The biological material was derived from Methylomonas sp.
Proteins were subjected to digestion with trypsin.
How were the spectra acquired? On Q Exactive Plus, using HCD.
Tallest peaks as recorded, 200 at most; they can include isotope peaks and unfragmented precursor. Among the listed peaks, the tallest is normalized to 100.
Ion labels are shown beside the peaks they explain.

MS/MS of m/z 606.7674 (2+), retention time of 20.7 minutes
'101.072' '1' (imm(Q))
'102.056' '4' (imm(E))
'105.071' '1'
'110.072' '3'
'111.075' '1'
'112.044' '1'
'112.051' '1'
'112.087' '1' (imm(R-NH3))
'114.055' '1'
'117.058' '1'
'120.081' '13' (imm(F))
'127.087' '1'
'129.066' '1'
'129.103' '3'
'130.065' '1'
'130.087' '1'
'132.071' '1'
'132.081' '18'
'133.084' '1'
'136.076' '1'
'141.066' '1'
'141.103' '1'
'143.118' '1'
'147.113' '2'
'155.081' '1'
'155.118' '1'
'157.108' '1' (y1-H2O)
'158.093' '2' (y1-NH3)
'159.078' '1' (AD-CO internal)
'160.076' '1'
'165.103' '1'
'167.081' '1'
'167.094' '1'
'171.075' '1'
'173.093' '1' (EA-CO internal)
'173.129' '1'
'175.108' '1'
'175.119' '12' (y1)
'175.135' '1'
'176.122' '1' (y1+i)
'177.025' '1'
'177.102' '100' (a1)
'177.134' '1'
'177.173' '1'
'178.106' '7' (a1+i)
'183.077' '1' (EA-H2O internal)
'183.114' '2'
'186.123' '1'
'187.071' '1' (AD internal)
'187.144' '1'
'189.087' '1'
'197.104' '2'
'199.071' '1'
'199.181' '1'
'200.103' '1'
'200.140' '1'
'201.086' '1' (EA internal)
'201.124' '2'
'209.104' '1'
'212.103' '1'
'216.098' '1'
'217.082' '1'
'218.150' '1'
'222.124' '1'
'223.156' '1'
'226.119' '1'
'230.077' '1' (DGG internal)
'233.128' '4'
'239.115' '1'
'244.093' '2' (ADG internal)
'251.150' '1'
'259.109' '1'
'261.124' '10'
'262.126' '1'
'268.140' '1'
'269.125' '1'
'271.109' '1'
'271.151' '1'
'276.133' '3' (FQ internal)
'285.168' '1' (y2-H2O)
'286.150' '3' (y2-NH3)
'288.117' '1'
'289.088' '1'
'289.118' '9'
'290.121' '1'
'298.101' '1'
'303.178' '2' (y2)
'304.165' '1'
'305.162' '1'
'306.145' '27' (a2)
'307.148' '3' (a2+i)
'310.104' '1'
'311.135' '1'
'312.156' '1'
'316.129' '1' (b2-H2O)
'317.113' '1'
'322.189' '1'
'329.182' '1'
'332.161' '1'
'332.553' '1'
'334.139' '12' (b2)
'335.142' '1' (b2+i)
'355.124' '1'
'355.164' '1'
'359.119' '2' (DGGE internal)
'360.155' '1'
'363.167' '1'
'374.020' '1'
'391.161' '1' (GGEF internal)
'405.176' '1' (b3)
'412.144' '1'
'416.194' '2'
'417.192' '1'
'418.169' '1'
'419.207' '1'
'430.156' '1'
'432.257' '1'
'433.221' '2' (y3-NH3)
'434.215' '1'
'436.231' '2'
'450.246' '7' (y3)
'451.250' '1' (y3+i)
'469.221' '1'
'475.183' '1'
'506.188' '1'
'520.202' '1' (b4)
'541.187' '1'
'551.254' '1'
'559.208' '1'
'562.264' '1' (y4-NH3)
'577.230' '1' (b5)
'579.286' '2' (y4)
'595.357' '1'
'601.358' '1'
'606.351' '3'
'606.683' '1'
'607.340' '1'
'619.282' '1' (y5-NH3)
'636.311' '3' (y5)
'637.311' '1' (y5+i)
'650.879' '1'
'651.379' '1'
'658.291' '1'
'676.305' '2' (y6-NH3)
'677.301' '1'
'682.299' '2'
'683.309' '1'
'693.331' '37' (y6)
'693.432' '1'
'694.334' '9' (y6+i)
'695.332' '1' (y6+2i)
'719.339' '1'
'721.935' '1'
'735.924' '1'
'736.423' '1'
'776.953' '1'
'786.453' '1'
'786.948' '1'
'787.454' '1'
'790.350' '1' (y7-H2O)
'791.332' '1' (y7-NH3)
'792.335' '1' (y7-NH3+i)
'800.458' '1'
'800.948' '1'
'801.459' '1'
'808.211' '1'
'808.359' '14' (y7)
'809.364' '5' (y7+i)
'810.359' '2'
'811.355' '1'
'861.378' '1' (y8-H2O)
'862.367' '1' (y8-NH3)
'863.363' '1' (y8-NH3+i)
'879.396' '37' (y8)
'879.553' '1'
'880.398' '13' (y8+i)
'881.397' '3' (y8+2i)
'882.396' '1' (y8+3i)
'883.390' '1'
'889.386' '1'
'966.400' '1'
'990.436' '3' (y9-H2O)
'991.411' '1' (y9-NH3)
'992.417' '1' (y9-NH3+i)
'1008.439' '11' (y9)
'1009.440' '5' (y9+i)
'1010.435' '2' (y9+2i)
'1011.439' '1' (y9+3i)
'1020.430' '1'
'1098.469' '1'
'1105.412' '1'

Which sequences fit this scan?
(+57.02)-FEADGGEFQR
Certainty: probable, 85%
Lower-ranked matches: something else (outside chance, 15%)

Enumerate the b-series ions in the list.
b2, b3, b4 and b5.